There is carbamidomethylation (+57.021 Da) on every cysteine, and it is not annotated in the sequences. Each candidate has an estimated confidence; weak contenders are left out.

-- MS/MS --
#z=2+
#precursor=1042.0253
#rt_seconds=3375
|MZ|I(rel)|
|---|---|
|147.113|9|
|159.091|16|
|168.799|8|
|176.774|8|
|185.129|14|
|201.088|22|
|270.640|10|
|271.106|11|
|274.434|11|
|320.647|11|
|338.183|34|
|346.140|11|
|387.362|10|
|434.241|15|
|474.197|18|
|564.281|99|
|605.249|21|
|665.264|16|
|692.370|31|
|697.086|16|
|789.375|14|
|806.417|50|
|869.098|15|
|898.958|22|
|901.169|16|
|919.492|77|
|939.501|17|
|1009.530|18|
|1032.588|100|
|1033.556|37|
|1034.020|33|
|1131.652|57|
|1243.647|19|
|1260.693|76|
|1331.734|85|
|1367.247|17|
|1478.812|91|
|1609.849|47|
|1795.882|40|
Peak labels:
y8: 1032.588
y4: 564.281
y12: 1478.812
y11: 1331.734
y7: 919.492
y10: 1260.693
y9: 1131.652
y6: 806.417
y13: 1609.849
y15: 1795.882
y2: 338.183
y5: 692.370
int(AE): 201.088
b5: 605.249
y10-NH3: 1243.647
b4: 474.197
Imm-W: 159.091
y6-NH3: 789.375
Potential peptides:
* WTGEMFAEVLLNKPEYR (prob. 0.99)
Elemental formula: C96H143N23O27S
Monoisotopic mass: 2082.0244 Da
Precursor error: +5.6 ppm
Matched intensity: 73%
Protein match: PHP domain protein (ANACAC_02841, B0MH79)
Residues: 143-159
Neutral mass: 2082.036 Da
Order not fixed by the main ion series: W1-T2, G3-E4, P14-E15, Y16-R17

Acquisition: Species in the dataset: Anaerostipes caccae and Pseudoramibacter alactolyticus. Sample details: material: cells; time: mid-exponential phase. The proteins underwent trypsin digestion. Instrument: Q Exactive (fragmentation by HCD).